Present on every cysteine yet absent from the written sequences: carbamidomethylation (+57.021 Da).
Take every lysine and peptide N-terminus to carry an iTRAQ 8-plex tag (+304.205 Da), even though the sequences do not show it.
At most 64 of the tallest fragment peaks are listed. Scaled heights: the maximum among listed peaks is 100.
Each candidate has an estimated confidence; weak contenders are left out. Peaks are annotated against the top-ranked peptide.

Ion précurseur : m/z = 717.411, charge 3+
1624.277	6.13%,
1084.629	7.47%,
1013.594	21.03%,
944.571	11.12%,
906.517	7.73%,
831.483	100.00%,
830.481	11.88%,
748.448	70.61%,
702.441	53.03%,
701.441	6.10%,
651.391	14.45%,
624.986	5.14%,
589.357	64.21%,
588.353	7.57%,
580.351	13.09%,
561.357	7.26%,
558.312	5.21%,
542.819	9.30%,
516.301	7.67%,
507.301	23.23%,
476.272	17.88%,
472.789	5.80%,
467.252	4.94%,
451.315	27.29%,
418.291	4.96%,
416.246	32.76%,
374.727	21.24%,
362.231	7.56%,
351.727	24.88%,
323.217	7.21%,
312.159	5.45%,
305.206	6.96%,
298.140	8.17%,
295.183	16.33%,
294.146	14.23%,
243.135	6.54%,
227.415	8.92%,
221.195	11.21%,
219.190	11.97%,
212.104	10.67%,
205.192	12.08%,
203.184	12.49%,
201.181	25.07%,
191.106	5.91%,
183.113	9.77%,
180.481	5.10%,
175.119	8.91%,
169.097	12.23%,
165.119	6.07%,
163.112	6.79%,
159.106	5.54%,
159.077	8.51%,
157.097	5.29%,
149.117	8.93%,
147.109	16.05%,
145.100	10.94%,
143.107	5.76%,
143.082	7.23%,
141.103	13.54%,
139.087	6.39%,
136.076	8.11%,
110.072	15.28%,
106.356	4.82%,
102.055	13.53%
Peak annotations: y1 451.32, y2 580.35, y3 651.39, y4 748.45, y4^2 374.73, y6 906.52, b1 362.23, b2 476.27, b3 589.36, b4 702.44, b5 831.48, b6 944.57, b7-H2O 1013.59, b8-H2O 1084.63, a3 561.36, int. AP-CO 141.10, int. AA 143.08, int. SA 159.08, int. AP 169.10, int. LE 243.14, int. PAE 298.14, imm. E 102.06
Assignment: GNLLELSAAASAPAEK
Certainty: near certain
Modifications: only the fixed ones | Molecular formula: C80[13C]14H160N24[15N]2O30 | Calculated mass: 2149.2204 Da | Explained intensity: 55% | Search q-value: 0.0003 | Protein match: von Willebrand factor A domain-containing protein 1 (VWA1, A0A8C2RHV0) | Protein positions: 174-189 | Precursor neutral mass: 2149.211 Da | Stretches of unproven order: S7-A10, S11-A12

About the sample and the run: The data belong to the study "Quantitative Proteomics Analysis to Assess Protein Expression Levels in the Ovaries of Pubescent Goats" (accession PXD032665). Sampled organism(s): Capra hircus. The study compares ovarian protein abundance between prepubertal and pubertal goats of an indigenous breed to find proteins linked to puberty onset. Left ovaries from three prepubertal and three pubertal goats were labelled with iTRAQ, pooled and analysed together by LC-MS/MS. The sample: strain: Anhui white goat; material: ovary; itraq mix: prepubertal and pubertal ovaries. For digestion, trypsin was used. Source instrument: Q Exactive HF.